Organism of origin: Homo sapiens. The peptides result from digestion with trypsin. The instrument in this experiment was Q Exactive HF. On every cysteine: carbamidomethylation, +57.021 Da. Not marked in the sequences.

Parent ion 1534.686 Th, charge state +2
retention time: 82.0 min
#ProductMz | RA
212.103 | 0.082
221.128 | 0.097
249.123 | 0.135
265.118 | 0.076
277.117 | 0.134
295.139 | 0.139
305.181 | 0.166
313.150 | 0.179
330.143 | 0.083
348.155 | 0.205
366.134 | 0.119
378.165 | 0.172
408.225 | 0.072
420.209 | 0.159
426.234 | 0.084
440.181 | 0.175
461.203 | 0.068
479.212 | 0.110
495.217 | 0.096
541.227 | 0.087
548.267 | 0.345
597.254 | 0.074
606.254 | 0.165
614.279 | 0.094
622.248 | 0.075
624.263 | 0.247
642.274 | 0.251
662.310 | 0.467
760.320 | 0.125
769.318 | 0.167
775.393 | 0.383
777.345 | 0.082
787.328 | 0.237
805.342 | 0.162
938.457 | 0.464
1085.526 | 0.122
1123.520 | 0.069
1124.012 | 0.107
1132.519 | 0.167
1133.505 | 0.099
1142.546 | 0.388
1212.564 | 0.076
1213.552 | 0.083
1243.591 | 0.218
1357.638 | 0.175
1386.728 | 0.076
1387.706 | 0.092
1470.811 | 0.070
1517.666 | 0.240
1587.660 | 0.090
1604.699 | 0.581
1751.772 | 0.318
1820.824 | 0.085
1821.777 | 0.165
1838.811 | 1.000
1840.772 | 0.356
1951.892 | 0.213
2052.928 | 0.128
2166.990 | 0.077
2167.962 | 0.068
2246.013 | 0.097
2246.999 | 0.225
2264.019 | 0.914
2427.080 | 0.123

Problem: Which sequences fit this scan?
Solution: YTTFEYPNTISFSCNTGFYLNGADSAK (very strong, 99%)

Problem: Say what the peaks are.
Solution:
212.10,internal-PN
221.13,internal-TF-CO
249.12,internal-TF
265.12,b2
277.12,internal-FE
295.14,internal-PNT-H2O
305.18,y3
313.15,internal-PNT
348.16,b3-H2O
378.17,internal-TFE
420.21,y4
426.23,internal-PNTI
440.18,internal-FEY
479.21,internal-TTFE
541.23,internal-TFEY
548.27,y6
614.28,a5
624.26,b5-H2O
642.27,b5
662.31,y7
775.39,y8
777.35,a6
787.33,b6-H2O
805.34,b6
938.46,y9
1085.53,y10
1123.52,y21-H2O^2
1124.01,y21-NH3^2
1132.52,y21^2
1142.55,y11
1212.56,b10-H2O
1213.55,b10-NH3
1243.59,y12
1357.64,y13
1517.67,y14
1587.66,y15-NH3
1604.70,y15
1751.77,y16
1821.78,y17-NH3
1838.81,y17
1951.89,y18
2052.93,y19
2166.99,y20
2246.01,y21-H2O
2247.00,y21-NH3
2264.02,y21
2427.08,y22

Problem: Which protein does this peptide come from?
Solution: Beta-2-glycoprotein 1 (APOH, P02749), residues 97 to 123.

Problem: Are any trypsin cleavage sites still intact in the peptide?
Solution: None present.

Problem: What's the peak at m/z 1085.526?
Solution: Assignment for m/z 1085.526: y10, i.e. the last 10 residues (FYLNGADSAK), charge 1+.